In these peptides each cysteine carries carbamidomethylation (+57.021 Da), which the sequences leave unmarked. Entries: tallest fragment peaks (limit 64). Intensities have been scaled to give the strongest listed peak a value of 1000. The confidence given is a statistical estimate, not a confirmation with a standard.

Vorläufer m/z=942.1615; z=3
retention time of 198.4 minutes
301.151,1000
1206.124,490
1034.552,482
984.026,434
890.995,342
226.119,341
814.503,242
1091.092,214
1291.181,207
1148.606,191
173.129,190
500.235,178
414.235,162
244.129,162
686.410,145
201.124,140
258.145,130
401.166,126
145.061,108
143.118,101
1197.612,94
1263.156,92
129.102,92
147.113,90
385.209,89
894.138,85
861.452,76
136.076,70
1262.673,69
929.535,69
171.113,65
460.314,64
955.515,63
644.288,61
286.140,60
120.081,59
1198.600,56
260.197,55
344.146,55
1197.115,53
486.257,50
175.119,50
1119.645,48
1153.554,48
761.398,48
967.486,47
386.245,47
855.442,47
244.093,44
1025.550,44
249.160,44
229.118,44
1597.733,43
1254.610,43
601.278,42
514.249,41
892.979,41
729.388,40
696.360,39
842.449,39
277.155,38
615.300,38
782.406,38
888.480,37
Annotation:
y1 +K: 147.11
y2 +I: 260.20
y4 +TV: 460.31
y6 +PE: 686.41
y7 +K: 814.50
y8 +D: 929.54
y12 2+: 729.39
y15 2+ +PLI: 891.00
y16 2+ +E: 955.52
y17 2+ +G: 984.03
y18 2+ +T: 1034.55
y19 2+ +L: 1091.09
y20 2+ +D: 1148.61
y21 2+ +D: 1206.12
y22 2+ +I: 1262.67
y23 2+ +G: 1291.18
y24 3+ +V: 894.14
b1 +(+43.01)-T: 145.06
b2 +V: 244.13
b3 +G: 301.15
b4 +I: 414.24
b6 +DD: 644.29
y1-H2O: 129.10
y18-H2O 2+: 1025.55
y21-H2O 2+: 1197.12
y21-NH3 2+: 1197.61
b2-H2O: 226.12
int(GI-CO): 143.12
int(GI): 171.11
int(TV-CO): 173.13
int(TV): 201.12
int(ID): 229.12
int(GID): 286.14
int(IDD): 344.15
int(VGID): 385.21
int(GIDD): 401.17
Putative IDs: {"(+43.01)-TVGIDDLTGEPLIQREDDKPETVIK": "very high, 99%"}
Modifications: carbamylation on the N-terminus
Elemental formula: C121H202N32O45
Mass error: +4.4 ppm
Share of listed intensity explained: 80%
Cleavages seen: 17 of 24
From protein: GTP:AMP phosphotransferase AK3, mitochondrial (AK3, Q9UIJ7)
Position in protein: 147-171
Organism: Homo sapiens
Order not shown by the fragments: P11-I13, Q14-D17, P20-E21, T22-V23

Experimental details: The biological source of the sample is Homo sapiens. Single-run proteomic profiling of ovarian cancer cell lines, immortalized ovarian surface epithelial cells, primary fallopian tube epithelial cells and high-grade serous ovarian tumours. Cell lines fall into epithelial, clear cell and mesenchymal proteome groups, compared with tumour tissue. Digestion of the proteins employed trypsin. Precursor fragmentation: HCD.